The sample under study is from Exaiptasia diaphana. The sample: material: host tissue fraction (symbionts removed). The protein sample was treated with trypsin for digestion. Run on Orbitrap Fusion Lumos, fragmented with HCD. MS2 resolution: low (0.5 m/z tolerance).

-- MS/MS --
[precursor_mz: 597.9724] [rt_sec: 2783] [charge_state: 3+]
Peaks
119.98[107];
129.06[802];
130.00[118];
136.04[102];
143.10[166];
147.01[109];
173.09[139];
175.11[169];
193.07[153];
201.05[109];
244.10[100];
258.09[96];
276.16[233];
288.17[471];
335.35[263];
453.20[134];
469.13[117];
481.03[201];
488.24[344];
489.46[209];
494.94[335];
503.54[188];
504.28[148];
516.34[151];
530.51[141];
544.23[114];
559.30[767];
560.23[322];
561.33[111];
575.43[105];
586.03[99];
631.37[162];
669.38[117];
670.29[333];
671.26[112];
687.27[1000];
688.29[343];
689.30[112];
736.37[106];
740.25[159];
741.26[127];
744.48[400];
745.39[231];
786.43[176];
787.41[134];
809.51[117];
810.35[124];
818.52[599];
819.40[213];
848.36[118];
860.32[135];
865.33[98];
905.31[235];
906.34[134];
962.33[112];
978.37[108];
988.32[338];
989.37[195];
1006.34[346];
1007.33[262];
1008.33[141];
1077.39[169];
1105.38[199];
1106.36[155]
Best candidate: [Carbamidomethyl]-VFDRDGTGTVQAAELR 80%; none of these 20%
Measured neutral mass: 1790.895 Da
Assignments:
687.27,y6
129.06,a1
559.30,y5
818.52,y15++
288.17,y2
1006.34,b9
488.24,y4
670.29,y6-NH3
560.23,y5 iso1
1007.33,b9 iso1
905.31,b8
276.16,a2
1105.38,b10
503.54,b9++
786.43,y7
175.11,y1
1106.36,b10 iso1
453.20,b8++
906.34,b8 iso1
848.36,b7
809.51,b15++ or y15-H2O++
544.23,b10-H2O++
671.26,y6-NH3 iso1
119.98,immonium F